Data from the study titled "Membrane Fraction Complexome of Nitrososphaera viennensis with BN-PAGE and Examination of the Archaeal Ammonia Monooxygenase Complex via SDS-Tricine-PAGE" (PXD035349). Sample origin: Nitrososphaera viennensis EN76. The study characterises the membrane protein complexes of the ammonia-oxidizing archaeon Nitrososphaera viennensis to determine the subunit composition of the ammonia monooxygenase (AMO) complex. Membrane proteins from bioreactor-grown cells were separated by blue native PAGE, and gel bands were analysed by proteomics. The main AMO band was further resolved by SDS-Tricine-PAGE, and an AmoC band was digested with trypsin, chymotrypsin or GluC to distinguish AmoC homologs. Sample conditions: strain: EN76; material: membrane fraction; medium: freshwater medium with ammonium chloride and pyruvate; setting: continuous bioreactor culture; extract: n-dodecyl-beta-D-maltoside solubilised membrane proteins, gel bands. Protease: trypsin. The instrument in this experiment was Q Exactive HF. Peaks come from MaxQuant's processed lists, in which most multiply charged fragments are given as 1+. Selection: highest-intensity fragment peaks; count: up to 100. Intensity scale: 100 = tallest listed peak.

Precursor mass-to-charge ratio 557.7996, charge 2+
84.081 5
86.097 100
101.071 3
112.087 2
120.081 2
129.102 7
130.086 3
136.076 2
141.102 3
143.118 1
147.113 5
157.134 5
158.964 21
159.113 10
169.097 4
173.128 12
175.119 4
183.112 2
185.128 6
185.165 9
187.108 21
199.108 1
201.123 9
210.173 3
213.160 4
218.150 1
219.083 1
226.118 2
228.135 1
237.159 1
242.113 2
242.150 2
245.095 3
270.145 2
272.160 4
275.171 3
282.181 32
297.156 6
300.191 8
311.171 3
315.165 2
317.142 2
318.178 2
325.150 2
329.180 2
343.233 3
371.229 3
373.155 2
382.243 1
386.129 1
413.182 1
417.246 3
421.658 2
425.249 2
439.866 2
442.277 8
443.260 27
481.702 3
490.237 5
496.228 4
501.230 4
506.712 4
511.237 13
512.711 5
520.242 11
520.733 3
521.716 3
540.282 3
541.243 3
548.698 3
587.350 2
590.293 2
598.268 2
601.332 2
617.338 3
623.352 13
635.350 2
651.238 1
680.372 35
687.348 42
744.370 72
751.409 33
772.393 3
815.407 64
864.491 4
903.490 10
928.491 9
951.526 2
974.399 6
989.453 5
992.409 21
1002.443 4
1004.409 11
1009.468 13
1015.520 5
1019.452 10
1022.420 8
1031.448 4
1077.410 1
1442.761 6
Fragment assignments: [(147.113, "y1 +K"), (218.150, "y2 +A"), (275.171, "y3 +G"), (443.260, "y5 +PA"), (590.293, "y6 +M[Oxidation]"), (687.348, "y7 +P"), (744.370, "y8 +G"), (815.407, "y9 +A"), (928.491, "y10 +I"), (1015.520, "y11 +S"), (187.108, "b2 +VS"), (300.191, "b3 +I"), (371.229, "b4 +A"), (129.102, "y1-H2O"), (130.086, "y1-NH3"), (201.123, "y2-NH3"), (329.180, "y4-NH3"), (623.352, "y7-CH4SO"), (680.372, "y8-CH4SO"), (751.409, "y9-CH4SO"), (864.491, "y10-CH4SO"), (951.526, "y11-CH4SO"), (169.097, "b2-H2O"), (282.181, "b3-H2O"), (159.113, "a2"), (343.233, "a4"), (157.134, "int. IA-CO"), (185.128, "int. IA"), (226.118, "int. AGP"), (242.150, "int. IAG"), (245.095, "int. PM[Oxidation]"), (272.160, "int. SIA"), (297.156, "int. PAGA"), (373.155, "int. AGPM[Oxidation]"), (413.182, "int. PM[Oxidation]PA"), (541.243, "int. PM[Oxidation]PAGA"), (84.081, "imm K-NH3"), (86.097, "imm L/I")]
Peptide call: VSIAGPM[Oxidation]PAGAK
Confidence: 0.99
Modified residues: oxidation on M7
Formula: C48H83N13O15S
Monoisotopic mass: 1113.5852 Da
Precursor error: -0.5 ppm
Taxon: Nitrososphaera viennensis
Residues whose order the peaks leave open: P8-A9